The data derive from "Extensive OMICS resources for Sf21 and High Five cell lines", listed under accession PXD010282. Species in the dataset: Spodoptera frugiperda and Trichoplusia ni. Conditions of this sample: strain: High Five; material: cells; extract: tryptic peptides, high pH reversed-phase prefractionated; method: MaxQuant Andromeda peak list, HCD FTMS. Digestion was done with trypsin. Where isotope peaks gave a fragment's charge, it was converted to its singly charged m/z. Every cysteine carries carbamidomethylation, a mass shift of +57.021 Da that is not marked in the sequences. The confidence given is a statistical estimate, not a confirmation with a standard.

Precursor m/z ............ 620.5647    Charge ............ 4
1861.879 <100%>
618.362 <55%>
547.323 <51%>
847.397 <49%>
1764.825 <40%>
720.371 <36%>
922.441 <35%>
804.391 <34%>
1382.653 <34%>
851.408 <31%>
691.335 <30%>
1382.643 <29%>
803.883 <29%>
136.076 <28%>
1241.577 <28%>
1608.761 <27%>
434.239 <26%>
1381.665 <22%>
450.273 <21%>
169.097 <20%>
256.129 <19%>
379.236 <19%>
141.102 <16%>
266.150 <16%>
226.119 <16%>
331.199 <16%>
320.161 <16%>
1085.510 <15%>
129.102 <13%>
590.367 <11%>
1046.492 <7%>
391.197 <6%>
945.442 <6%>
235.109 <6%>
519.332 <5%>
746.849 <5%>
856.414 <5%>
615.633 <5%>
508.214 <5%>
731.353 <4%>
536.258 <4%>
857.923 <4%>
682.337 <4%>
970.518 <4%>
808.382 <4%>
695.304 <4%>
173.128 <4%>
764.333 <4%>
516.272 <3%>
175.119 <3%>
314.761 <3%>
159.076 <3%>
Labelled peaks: y5 at 695.304, y6 at 808.382, y7 at 945.442, y8 at 1046.492, y11²⁺ at 691.335, y13²⁺ at 803.883, y13³⁺ at 536.258, y14²⁺ at 847.397, y15 at 1764.825, y16 at 1861.879, b2 at 169.097, b3 at 266.150, b5 at 434.239, b6 at 547.323, b7 at 618.362, y12-NH3²⁺ at 746.849, y16-H2O²⁺ at 922.441, a2 at 141.102, a6 at 519.332, a7 at 590.367, int AS at 159.076, int PQ at 226.119, int PAS at 256.129, int PPAL at 379.236, int PPALA at 450.273, y13²⁺ M+1 at 804.391
ID: PAPPALAPASPQPTHTHIRFEDE, probability 99%
Mods: none; Formula: C111H167N31O34; Cleavages seen: 13 of 22; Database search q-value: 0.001; Species: Trichoplusia ni; Order not fixed by the main ion series: P1-A2, P4-A5, P11-Q12, P13-H15, R19-E23